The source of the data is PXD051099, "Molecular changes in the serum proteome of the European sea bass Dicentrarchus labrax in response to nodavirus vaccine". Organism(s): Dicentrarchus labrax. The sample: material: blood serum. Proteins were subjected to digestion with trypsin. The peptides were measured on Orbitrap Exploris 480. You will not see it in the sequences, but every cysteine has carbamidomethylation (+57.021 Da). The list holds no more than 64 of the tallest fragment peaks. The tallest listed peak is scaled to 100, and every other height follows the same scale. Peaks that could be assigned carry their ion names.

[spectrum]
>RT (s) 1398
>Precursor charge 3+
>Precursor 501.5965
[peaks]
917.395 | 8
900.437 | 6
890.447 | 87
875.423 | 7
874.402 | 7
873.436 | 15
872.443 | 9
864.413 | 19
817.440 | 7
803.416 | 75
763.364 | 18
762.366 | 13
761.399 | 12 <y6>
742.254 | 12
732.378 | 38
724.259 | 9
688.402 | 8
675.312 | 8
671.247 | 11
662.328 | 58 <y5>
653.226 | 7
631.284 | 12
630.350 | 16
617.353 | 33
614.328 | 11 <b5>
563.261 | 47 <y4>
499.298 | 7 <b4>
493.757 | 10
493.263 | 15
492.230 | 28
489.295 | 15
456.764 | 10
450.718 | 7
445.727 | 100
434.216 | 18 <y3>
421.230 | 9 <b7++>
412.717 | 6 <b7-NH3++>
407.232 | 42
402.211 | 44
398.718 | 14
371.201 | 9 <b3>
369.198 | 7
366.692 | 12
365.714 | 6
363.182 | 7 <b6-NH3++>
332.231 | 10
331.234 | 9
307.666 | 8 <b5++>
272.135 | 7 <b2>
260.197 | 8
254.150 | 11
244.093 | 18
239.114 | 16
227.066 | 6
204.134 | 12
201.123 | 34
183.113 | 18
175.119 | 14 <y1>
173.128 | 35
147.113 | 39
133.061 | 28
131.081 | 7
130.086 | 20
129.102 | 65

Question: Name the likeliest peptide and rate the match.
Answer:
1. DRVKDQVVEMQR (confidence 99%)
Likely interfering peptide: HTADMDALK, 2+, precursor 501.24. Ions: y1 147.113, b2 239.114, y2 260.197, y3 331.234, b6 671.247, y7 763.364, y8 864.413